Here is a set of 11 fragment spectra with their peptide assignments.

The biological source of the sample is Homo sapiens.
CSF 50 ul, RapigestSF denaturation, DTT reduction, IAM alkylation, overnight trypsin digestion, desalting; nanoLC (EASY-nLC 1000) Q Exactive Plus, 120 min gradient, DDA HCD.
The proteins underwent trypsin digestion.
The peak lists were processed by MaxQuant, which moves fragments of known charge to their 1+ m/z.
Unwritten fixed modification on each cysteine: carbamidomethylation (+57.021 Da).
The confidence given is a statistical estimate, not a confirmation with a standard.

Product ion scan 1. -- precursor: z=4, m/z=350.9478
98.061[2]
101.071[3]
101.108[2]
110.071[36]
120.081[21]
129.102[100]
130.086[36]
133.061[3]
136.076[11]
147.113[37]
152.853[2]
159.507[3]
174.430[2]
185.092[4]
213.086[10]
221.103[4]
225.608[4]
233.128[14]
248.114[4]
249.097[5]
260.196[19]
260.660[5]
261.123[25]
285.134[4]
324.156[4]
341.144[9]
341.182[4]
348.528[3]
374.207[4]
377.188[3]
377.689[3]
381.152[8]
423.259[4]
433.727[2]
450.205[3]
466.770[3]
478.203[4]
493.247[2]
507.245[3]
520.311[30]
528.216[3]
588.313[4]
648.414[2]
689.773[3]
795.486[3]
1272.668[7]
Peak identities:
y1 147.113
y2 260.196
y3 423.259
y4 520.311
y4++ 260.660
y5 648.414
y6 795.486
y7++ 466.770
y9++ 588.313
y10 1272.668
b3 341.182
b6++ 377.188
y1-H2O 129.102
y1-NH3 130.086
b3-NH3 324.156
a1 101.108
int PD-CO 185.092
int PD 213.086
int PY-CO 233.128
int PY 261.123
int HF 285.134
int PDQ 341.144
int PYL 374.207
int DQH 381.152
int PDQH 478.203
int DQHF 528.216
imm(Q) 101.071
imm(H) 110.071
imm(F) 120.081
imm(Y) 136.076
Possible peptides:
* KPDQHFKPYLK [0.99]
Bonds covered: 10 of 10

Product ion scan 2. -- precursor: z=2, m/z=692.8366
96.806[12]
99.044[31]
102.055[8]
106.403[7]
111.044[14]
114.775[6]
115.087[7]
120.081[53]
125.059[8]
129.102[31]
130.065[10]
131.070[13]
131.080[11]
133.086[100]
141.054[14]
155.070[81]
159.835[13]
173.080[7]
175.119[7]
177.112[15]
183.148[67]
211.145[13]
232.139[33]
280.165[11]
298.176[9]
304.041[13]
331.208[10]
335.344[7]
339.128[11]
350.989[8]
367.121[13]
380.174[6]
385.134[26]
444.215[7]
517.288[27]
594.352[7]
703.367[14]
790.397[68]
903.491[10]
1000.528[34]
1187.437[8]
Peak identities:
y1 175.119
y2 232.139
y3 331.208
y4 517.288
y5 703.367
y6 790.397
y7 903.491
y8 1000.528
b4 385.134
b4-H2O 367.121
int PLS-H2O 280.165
int PLS 298.176
Possible peptides:
* [-17.0265]-QDGTPLSWWVGR [0.99]
Bonds covered: 8 of 11

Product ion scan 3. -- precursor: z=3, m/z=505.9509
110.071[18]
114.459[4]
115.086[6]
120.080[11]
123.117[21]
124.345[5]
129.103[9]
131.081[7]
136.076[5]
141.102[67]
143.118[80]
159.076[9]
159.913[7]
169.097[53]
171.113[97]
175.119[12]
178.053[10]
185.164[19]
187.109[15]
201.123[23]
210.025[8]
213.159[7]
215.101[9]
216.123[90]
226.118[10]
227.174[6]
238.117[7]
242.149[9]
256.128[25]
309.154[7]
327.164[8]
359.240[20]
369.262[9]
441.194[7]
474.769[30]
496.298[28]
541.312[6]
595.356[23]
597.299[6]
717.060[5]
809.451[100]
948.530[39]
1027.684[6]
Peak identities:
y1 175.119
y3 359.240
y4 496.298
y8 948.530
y8++ 474.769
b2 171.113
b3 242.149
a2 143.118
int PAS-H2O 238.117
int PAS 256.128
int APAS 327.164
imm(H) 110.071
Possible peptides:
* GLAPASAPQNLHAIR [0.90]
Bonds covered: 6 of 14

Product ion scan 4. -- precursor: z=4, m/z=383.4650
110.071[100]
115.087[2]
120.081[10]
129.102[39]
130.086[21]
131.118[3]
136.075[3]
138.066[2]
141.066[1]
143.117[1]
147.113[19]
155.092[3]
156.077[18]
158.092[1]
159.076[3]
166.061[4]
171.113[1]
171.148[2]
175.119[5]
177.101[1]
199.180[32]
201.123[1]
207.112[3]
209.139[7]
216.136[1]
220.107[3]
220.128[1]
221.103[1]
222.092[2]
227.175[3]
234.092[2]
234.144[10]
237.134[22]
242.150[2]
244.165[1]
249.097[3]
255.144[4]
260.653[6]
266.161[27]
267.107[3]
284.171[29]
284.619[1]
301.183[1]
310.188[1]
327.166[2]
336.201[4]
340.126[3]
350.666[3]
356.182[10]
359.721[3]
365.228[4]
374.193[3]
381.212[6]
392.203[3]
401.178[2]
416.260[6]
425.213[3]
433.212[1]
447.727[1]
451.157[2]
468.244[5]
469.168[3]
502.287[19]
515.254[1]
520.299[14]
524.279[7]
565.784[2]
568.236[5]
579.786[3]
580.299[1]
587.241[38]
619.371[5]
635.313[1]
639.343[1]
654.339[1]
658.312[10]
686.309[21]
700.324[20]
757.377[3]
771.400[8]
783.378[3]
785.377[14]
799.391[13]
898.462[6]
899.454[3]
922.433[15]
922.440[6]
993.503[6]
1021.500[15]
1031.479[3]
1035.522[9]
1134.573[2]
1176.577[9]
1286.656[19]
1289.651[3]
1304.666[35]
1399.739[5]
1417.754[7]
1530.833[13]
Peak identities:
y1 147.113
y2 284.171
y4 520.299
y4++ 260.653
y5 619.371
y5++ 310.188
y6++ 359.721
y11 1304.666
y12 1417.754
b2 227.175
y1-H2O 129.102
y1-NH3 130.086
y2-H2O 266.161
y3-H2O 365.228
y4-H2O 502.287
y11-H2O 1286.656
y12-H2O 1399.739
a2 199.180
p 1530.833
int VVH 336.201
int HVH 374.193
int RED 401.178
imm(H) 110.071
Possible peptides:
* LLGEREDVVHVHK [0.99]
Bonds covered: 7 of 12

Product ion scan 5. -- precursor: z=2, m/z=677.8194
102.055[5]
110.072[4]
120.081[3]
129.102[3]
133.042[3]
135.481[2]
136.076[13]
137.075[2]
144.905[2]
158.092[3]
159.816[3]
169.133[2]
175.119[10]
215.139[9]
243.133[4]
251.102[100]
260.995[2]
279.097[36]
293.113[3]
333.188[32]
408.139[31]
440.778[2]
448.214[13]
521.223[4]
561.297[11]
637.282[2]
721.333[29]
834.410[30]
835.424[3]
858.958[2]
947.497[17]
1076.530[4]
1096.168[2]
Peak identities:
y1 175.119
y3 333.188
y4 448.214
y5 561.297
y6 721.333
y7 834.410
y8 947.497
y9 1076.530
b2 279.097
b3 408.139
b4 521.223
y1-NH3 158.092
a2 251.102
int EL-CO 215.139
int EL 243.133
int YE 293.113
imm(E) 102.055
imm(C(cam)) 133.042
imm(Y) 136.076
Possible peptides:
* DYELLCLDGTR [0.99]
Bonds covered: 8 of 10

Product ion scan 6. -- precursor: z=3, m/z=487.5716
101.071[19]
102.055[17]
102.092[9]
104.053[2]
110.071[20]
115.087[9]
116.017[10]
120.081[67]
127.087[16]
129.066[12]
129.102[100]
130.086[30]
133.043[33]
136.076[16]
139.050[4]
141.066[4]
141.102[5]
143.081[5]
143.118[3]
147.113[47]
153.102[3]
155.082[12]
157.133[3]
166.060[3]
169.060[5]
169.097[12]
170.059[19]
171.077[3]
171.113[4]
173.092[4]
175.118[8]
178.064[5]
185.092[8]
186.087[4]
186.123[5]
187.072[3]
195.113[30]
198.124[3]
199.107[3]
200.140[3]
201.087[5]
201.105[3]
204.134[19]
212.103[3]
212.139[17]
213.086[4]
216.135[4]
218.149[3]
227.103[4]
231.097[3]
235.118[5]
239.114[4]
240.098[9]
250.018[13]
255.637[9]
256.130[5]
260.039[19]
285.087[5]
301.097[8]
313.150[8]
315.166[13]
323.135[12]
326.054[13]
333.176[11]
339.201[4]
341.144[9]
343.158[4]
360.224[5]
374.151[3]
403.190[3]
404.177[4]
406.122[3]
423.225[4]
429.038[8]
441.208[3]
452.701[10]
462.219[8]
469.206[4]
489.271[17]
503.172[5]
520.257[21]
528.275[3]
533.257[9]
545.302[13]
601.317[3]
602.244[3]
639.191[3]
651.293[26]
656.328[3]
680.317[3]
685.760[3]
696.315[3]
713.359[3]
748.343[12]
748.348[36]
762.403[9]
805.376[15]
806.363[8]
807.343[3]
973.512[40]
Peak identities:
y1 147.113
y3 360.224
y4 520.257
y5 651.293
y6 748.348
y7 805.376
y7++ 403.190
b2 216.135
b6 528.275
b7 656.328
b8 713.359
y1-H2O 129.102
y1-NH3 130.086
b2-H2O 198.124
b2-NH3 199.107
b6-H2O++ 255.637
b6-NH3++ 256.130
b10-H2O++ 462.219
int PASG 313.150
int CNV 374.151
int MCN 406.122
int PASGQ 441.208
int PMCN 503.172
int PMCNV 602.244
imm(Q) 101.071
imm(M) 104.053
imm(C(cam)) 133.043
Possible peptides:
* KSPASGQGPMCNVK [0.99]
Bonds covered: 8 of 13

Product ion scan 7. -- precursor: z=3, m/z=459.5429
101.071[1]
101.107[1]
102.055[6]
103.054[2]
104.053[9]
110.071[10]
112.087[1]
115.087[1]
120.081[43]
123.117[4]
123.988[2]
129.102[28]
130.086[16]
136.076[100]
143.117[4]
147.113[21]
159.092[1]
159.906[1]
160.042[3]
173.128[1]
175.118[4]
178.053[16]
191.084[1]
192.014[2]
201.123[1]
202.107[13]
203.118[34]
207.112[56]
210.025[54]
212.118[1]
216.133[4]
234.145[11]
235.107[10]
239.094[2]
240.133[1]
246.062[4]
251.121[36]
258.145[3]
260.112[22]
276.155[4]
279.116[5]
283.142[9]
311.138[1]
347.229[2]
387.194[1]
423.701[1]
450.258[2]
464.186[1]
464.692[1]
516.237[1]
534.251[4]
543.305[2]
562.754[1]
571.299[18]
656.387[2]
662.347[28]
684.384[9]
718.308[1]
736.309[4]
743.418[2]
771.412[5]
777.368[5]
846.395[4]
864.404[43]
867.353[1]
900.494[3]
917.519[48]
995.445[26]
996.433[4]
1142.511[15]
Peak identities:
y1 147.113
y2 276.155
y5 662.347
y6 777.368
y7 864.404
y8 995.445
y9 1142.511
b2 235.107
y1-H2O 129.102
y1-NH3 130.086
y2-H2O 258.145
y7-H2O 846.395
y7-H2O++ 423.701
y9-H2O++ 562.754
a2 207.112
int FM-CO 251.121
int FM 279.116
int YF-CO 283.142
int YF 311.138
int TREE 516.237
imm(K) 101.107
imm(E) 102.055
imm(M) 104.053
imm(R-NH3) 112.087
imm(F) 120.081
imm(Y) 136.076
Possible peptides:
* AYFMSDTREEK [0.99]
Bonds covered: 7 of 10

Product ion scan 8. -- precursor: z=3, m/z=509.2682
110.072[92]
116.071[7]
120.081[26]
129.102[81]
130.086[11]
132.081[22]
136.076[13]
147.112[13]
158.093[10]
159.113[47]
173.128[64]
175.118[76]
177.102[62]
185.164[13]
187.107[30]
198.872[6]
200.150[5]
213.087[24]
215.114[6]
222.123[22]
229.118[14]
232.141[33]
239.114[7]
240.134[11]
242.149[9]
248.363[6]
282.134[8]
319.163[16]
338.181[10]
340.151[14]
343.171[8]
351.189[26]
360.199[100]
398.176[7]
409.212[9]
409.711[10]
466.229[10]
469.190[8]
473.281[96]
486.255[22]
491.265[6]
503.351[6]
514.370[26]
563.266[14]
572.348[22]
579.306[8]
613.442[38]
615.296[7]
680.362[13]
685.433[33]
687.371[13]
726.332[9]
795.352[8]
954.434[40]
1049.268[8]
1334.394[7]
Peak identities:
y1 175.118
y2 232.141
y3 360.199
y4 473.281
y5 572.348
y6 687.371
b3 340.151
b4 469.190
b6 726.332
b8 954.434
y1-NH3 158.093
y2-NH3 215.114
y3-NH3 343.171
a2 213.087
int EVEK 486.255
Possible peptides:
* [-17.0265]-QEVEKELDVLQGR [0.99]
Bonds covered: 9 of 12

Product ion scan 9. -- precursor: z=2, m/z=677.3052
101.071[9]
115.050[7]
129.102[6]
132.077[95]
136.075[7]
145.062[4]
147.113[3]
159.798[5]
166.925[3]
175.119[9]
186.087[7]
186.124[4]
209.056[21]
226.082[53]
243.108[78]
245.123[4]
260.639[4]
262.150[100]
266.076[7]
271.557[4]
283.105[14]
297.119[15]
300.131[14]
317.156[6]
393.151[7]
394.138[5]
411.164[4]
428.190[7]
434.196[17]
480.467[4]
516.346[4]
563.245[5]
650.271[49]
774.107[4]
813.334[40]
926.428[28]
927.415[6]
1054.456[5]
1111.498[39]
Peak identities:
y1 175.119
y2 262.150
y4 434.196
y5 563.245
y6 650.271
y7 813.334
y8 926.428
y10 1111.498
b2 243.108
b3 300.131
b4 428.190
y2-NH3 245.123
b2-NH3 226.082
b3-NH3 283.105
b4-NH3 411.164
int QG 186.087
imm(Q) 101.071
imm(Y) 136.075
Possible peptides:
* NQGQLYSEGDSR [0.99]
Bonds covered: 9 of 11

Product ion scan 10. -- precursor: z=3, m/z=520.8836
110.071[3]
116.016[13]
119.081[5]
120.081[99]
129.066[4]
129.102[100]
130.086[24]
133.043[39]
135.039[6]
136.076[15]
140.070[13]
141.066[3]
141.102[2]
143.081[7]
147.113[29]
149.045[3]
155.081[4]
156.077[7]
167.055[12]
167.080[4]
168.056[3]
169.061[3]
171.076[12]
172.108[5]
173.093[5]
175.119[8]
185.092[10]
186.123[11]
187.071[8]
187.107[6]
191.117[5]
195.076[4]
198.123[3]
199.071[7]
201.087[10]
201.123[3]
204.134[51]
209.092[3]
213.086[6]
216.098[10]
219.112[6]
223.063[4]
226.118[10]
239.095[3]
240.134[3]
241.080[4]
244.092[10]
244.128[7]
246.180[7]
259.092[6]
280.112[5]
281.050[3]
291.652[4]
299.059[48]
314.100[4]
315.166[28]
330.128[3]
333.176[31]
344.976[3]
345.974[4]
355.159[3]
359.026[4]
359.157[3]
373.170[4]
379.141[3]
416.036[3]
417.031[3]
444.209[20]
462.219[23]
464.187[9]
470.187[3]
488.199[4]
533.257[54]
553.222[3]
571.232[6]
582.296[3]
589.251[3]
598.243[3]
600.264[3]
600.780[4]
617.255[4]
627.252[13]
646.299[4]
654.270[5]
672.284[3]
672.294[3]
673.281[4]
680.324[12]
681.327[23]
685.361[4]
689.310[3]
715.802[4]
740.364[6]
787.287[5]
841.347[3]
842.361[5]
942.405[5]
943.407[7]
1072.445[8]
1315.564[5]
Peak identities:
y1 175.119
y3 464.187
y4 627.252
y5 787.287
b5 646.299
b3-NH3++ 201.087
b5-CH4SO 582.296
imm(C(cam)) 133.043
imm(Y) 136.076
Possible peptides:
* M[+15.9949]NRLDQCYCER [0.90]
Bonds covered: 5 of 10

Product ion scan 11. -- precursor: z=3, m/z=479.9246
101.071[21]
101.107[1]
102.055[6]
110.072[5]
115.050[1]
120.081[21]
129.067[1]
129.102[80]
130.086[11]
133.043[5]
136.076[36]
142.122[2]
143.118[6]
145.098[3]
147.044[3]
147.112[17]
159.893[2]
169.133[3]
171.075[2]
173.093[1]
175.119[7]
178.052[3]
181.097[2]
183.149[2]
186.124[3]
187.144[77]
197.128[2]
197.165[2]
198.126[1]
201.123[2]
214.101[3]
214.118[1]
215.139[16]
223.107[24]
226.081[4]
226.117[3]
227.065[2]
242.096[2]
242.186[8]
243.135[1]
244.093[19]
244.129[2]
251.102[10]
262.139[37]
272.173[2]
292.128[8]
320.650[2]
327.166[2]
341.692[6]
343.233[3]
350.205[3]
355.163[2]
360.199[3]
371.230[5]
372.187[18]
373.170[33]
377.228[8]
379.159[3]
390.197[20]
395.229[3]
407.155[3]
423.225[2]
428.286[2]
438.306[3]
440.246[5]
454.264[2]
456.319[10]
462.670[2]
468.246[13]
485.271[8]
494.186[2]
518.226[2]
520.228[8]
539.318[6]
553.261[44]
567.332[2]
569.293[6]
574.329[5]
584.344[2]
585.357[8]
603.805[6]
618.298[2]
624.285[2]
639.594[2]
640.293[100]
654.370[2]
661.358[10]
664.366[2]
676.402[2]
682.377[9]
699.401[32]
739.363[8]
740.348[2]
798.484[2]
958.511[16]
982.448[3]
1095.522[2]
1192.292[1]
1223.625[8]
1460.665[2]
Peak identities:
y1 147.112
y2 262.139
y3 390.197
y4 553.261
y5 640.293
y5++ 320.650
y6 739.363
y8 982.448
y9 1095.522
y10 1223.625
b2 215.139
b3 343.233
b4 456.319
b5 585.357
b6 699.401
b6++ 350.205
y1-H2O 129.102
y1-NH3 130.086
y2-H2O 244.129
y3-H2O 372.187
y3-NH3 373.170
y10-NH3++ 603.805
b2-H2O 197.128
b4-H2O 438.306
b6-NH3 682.377
b6-NH3++ 341.692
a2 187.144
int NV-CO 186.124
int NV 214.118
int SY-CO 223.107
int EN-H2O 226.081
int LK 242.186
int IE 243.135
int EN 244.093
int SY 251.102
int YQ 292.128
int KIE 371.230
int SYQ 379.159
int YQD 407.155
int KIEN 485.271
int SYQD 494.186
imm(Q) 101.071
imm(K) 101.107
imm(E) 102.055
imm(Y) 136.076
Possible peptides:
* TLKIENVSYQDK [0.99]
Bonds covered: 10 of 11